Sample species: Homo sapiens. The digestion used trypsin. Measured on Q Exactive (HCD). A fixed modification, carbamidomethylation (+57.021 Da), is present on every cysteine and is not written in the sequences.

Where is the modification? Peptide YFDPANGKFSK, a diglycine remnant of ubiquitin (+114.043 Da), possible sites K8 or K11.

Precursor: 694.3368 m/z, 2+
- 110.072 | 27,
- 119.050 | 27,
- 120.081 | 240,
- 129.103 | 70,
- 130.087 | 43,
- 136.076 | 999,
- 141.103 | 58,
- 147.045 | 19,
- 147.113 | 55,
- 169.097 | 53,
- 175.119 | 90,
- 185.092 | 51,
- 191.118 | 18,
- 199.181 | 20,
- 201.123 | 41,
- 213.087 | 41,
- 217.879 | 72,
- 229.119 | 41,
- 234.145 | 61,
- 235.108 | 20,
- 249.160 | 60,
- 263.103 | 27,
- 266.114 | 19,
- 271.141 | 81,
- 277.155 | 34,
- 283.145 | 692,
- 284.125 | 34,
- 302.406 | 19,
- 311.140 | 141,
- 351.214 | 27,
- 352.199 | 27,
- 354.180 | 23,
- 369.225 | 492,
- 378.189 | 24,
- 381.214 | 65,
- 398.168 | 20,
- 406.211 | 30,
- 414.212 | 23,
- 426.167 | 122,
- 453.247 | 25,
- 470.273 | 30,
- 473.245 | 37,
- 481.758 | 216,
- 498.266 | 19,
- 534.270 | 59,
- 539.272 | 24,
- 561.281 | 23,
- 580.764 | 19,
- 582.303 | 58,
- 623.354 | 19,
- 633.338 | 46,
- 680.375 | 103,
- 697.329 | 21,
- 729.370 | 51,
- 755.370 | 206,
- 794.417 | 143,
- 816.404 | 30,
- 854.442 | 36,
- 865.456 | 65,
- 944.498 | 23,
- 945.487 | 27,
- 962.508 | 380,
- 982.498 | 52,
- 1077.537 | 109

It is K8, and not K11, that fits y1 at 147.113, y2 at 234.145 and y3 at 381.214. The modification is located at K8, i.e. YFDPANGK(+114.04)FSK.

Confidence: very strong
Peak assignments:
mz,ion
147.113,y1
234.145,y2
381.214,y3
623.354,y4
680.375,y5
794.417,y6
865.456,y7
962.508,y8
481.758,y8^2
1077.537,y9
539.272,y9^2
311.140,b2
426.167,b3
129.103,y1-H2O
130.087,y1-NH3
944.498,y8-H2O
945.487,y8-NH3
473.245,y8-NH3^2
283.145,a2
398.168,a3
141.103,internal PA-CO
169.097,internal PA
185.092,internal DP-CO
213.087,internal DP
235.108,internal FS
263.103,internal FD
284.125,internal DPA
414.212,internal NGK(+114.04)
534.270,internal GK(+114.04)FS
561.281,internal NGK(+114.04)F
582.303,internal PANGK(+114.04)
729.370,internal PANGK(+114.04)F
120.081,immonium F
136.076,immonium Y